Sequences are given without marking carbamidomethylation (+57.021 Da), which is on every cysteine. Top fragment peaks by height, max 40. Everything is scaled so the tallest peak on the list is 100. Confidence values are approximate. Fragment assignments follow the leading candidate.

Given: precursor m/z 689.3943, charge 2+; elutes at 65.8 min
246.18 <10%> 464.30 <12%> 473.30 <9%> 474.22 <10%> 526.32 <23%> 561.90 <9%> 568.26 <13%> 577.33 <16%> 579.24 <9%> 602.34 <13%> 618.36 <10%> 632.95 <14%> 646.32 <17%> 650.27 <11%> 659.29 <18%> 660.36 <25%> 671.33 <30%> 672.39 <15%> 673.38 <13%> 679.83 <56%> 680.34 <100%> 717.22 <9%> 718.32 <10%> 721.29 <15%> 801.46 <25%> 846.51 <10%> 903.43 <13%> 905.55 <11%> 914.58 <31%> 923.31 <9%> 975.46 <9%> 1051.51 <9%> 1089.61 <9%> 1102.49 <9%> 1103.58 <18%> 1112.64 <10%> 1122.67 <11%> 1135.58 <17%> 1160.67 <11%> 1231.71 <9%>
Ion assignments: 473.30 = y5, 602.34 = y6, 673.38 = y7, 801.46 = y8, 914.58 = y9, 1051.51 = y10, 526.32 = y10++, 1122.67 = y11, 561.90 = y11++, 618.36 = y12++, 464.30 = b5, 577.33 = b6, 905.55 = b9, 1089.61 = b11, 1160.67 = b12, 1231.71 = b13, 680.34 = precursor-H2O++
Hits: {"AAIAHLQAELAAAK": "almost certain"}
Explained intensity: 47%
Backbone bonds with an ion: 11 of 13
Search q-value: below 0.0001
Organism: Prymnesium parvum
Neutral mass: 1376.774 Da
Residues the ladder does not order: L10-A11

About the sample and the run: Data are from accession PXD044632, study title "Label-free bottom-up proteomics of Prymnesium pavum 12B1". This one is from Prymnesium parvum. Sample conditions: strain: 12B1; material: lyophilized cell pellet; extract: tryptic peptides (urea/SDS lysate). The protein sample was treated with trypsin for digestion. These are CID spectra acquired on Orbitrap Fusion. MS2 resolution: low (0.5 m/z tolerance).